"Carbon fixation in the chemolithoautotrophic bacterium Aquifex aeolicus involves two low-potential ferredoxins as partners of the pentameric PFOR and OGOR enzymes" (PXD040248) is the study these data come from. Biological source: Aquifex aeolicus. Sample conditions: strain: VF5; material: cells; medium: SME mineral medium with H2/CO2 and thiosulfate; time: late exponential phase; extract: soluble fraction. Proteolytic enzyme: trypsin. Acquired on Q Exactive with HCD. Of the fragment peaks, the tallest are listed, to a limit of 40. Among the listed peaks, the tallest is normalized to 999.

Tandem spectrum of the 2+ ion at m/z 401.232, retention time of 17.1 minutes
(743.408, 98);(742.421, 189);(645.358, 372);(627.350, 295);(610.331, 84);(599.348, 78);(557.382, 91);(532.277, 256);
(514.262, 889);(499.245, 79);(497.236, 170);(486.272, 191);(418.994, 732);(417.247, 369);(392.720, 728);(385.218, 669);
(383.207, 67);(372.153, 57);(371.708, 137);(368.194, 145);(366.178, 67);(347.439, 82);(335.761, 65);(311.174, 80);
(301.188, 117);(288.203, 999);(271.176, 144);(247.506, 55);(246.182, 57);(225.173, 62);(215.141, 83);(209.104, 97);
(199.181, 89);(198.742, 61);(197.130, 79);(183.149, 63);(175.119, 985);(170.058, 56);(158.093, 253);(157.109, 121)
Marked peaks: y1 175.119, y2 288.203, y3 417.247, b4 385.218, b5 514.262, b6 627.350, y1-H2O 157.109, y1-NH3 158.093, y2-NH3 271.176, b4-NH3 368.194, b5-NH3 497.236, a6 599.348, precursor-NH3++ 392.720
Best match: GAQKEIR, 70%